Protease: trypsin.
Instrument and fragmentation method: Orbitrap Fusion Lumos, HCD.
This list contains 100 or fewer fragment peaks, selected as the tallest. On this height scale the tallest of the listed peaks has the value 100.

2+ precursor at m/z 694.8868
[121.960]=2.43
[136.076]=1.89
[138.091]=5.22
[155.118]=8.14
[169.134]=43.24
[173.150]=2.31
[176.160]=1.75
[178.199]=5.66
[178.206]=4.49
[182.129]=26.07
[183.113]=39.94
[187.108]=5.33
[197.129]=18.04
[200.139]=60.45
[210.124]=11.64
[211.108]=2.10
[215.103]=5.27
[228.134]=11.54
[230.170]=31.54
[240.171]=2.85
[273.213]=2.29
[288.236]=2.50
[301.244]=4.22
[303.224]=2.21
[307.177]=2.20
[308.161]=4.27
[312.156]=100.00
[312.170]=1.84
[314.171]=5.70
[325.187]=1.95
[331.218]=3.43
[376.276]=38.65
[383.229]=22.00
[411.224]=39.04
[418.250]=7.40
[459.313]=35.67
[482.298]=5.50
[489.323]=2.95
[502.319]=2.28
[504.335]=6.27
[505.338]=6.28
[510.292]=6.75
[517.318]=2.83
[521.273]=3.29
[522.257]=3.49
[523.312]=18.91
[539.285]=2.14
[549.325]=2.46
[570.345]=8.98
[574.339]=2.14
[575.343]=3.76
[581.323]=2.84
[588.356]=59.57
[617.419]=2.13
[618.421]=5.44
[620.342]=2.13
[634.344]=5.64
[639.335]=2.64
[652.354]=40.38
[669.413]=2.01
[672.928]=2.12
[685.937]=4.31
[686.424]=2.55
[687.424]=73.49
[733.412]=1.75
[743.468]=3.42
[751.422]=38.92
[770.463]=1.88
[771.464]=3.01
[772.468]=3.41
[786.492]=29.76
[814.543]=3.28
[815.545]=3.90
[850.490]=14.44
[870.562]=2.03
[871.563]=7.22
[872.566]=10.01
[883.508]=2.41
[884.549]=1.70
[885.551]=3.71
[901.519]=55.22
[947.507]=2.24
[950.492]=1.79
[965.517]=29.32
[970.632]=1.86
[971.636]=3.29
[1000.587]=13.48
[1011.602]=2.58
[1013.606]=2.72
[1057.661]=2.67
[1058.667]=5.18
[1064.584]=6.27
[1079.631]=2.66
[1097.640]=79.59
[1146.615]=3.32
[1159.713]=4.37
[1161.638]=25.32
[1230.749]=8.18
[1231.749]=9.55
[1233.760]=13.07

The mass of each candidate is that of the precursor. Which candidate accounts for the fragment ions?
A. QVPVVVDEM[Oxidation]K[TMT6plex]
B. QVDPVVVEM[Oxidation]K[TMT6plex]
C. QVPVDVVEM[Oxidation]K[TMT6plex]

Candidate C.

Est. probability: 99%
Peak assignments: internal PVD (312.156); y8-CH4SO (1097.640); y4-CH4SO (687.424); a2 (200.139); y3-CH4SO (588.356); y6-CH4SO (901.519); y3 (652.354); internal VPVD (411.224); y4 (751.422); y1 (376.276); y2-CH4SO (459.313); intact tag (230.170); y5-CH4SO (786.492); y6 (965.517); y8 (1161.638); y2 (523.312); y5 (850.490); y7-CH4SO (1000.587); b2-H2O (210.124); b2 (228.134); internal PVDVV (510.292); y7 (1064.584); internal VDV (314.171); y3-H2O (634.344); b3-NH3 (308.161); b5-NH3 (522.257); b5-H2O (521.273); y8++ (581.323); internal PVDVVE (639.335); y8-CH4SO++ (549.325); y6-H2O (947.507); b3-H2O (307.177); b5 (539.285); b6-H2O (620.342); b2-NH3 (211.108); b3 (325.187); y4-H2O (733.412)